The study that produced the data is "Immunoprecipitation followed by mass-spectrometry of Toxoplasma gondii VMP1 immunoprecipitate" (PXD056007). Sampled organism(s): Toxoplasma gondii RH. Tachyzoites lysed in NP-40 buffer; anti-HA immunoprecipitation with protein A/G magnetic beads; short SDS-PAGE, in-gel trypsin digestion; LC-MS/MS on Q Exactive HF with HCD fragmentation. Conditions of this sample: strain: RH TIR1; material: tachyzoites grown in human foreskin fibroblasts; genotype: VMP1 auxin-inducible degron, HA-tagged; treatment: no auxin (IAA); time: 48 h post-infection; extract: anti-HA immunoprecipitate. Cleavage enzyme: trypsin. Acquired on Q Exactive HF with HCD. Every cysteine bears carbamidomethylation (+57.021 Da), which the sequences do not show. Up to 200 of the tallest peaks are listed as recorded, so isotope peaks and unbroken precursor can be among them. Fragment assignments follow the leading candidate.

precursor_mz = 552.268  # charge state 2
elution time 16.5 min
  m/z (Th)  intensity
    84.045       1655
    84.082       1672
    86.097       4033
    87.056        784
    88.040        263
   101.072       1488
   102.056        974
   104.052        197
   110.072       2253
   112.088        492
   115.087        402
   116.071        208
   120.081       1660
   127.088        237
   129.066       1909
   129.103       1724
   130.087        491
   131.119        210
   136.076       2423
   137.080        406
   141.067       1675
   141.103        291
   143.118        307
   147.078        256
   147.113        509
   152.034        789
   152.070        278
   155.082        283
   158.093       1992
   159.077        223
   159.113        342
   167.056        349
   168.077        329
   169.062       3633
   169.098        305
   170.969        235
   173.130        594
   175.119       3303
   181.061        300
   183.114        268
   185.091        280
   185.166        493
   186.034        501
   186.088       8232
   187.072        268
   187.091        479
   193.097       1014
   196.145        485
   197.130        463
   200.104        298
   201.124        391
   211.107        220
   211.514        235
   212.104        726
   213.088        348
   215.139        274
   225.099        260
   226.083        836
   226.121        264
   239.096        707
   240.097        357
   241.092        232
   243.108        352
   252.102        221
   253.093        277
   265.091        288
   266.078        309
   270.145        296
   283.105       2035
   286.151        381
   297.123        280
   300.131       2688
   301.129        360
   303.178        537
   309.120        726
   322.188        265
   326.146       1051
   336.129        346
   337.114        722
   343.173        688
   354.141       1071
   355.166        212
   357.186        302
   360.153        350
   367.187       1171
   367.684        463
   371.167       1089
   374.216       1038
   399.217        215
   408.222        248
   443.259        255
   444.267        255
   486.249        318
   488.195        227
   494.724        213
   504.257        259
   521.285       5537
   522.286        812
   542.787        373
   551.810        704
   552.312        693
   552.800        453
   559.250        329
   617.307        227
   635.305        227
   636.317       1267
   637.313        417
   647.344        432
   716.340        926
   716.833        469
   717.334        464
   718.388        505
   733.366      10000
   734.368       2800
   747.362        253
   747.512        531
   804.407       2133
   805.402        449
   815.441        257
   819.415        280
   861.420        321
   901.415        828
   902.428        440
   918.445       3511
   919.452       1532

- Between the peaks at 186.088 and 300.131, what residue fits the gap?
  A difference of 114.043 is observed; it matches asparagine (N), residue mass 114.043.

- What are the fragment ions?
  m/z 84.045: imm Q-NH3
m/z 87.056: imm N
m/z 88.040: imm D
m/z 101.072: imm Q
m/z 112.088: imm R-NH3
m/z 120.081: imm F
m/z 141.103: internal-AP-CO
m/z 158.093: a2
m/z 168.077: b2-H2O
m/z 169.062: b2-NH3
m/z 169.098: internal-AP
m/z 175.119: y1
m/z 185.091: internal-PD-CO
m/z 186.088: b2
m/z 187.091: b2 iso1
m/z 200.104: internal-AQ
m/z 213.088: internal-PD
m/z 243.108: internal-QN
m/z 283.105: b3-NH3
m/z 286.151: y2-NH3
m/z 300.131: b3
m/z 303.178: y2
m/z 343.173: a4
m/z 354.141: b4-NH3
m/z 357.186: y3-NH3
m/z 367.187: y6++
m/z 371.167: b4
m/z 374.216: y3
m/z 504.257: y4-NH3
m/z 521.285: y4
m/z 522.286: y4 iso1
m/z 559.250: internal-PDFAQ
m/z 636.317: y5
m/z 716.340: y6-NH3
m/z 733.366: y6
m/z 734.368: y6 iso1
m/z 804.407: y7
m/z 901.415: y8-NH3
m/z 918.445: y8
m/z 919.452: y8 iso1

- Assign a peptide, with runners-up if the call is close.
  GQNAPDFAQR 0.99

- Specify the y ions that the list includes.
  y1, y2, y3, y4, y5, y6, y7 and y8.